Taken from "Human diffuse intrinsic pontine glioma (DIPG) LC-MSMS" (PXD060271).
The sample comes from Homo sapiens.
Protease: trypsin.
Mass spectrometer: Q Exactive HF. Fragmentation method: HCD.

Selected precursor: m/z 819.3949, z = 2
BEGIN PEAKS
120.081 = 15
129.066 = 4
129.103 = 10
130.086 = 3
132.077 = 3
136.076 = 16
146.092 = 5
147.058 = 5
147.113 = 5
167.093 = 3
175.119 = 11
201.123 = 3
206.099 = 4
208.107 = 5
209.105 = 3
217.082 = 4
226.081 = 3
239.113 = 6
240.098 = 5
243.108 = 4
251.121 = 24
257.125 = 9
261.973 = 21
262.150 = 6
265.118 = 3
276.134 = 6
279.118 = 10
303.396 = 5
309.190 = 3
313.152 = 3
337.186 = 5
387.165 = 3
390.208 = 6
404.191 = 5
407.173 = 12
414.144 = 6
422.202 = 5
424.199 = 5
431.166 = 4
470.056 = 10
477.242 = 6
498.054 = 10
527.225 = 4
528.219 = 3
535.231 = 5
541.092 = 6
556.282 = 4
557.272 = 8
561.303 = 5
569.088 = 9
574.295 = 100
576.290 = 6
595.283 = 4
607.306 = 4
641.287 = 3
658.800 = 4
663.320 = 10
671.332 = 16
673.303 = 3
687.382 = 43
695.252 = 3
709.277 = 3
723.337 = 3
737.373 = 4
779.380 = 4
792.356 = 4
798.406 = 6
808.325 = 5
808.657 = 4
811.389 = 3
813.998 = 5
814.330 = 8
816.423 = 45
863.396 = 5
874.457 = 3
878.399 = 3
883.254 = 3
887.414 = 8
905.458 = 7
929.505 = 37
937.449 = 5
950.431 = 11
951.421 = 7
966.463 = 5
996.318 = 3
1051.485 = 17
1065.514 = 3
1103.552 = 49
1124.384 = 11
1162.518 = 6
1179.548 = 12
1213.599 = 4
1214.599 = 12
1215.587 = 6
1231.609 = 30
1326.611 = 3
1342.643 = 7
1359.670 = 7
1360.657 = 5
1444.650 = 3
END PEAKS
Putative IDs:
* MFQQC(pam)LELPSQSR	fairly high, 90%
Modified residues: propionamide on C5; Molecular formula: C69H112N20O22S2; Calculated monoisotopic mass: 1636.7701 Da; Share of listed intensity explained: 56%; Bond coverage: 11 of 12; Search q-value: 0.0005; Source protein: Nck-associated protein 1 (NCKAP1, Q9Y2A7); Organism: Homo sapiens; Precursor neutral mass: 1636.775 Da
Fragment matches: [(175.119, "y1"), (262.150, "y2"), (390.208, "y3"), (477.242, "y4"), (574.295, "y5"), (687.382, "y6"), (816.423, "y7"), (929.505, "y8"), (1103.552, "y9"), (1231.609, "y10"), (1359.670, "y11"), (279.118, "b2"), (407.173, "b3"), (535.231, "b4"), (709.277, "b5"), (951.421, "b7"), (556.282, "y5-H2O"), (557.272, "y5-NH3"), (798.406, "y7-H2O"), (1213.599, "y10-H2O"), (1214.599, "y10-NH3"), (607.306, "y10-H2O^2"), (1342.643, "y11-NH3"), (671.332, "y11-H2O^2"), (251.121, "a2"), (257.125, "internal-QQ"), (276.134, "internal-FQ"), (313.152, "internal-PSQ"), (404.191, "internal-FQQ"), (120.081, "imm F")]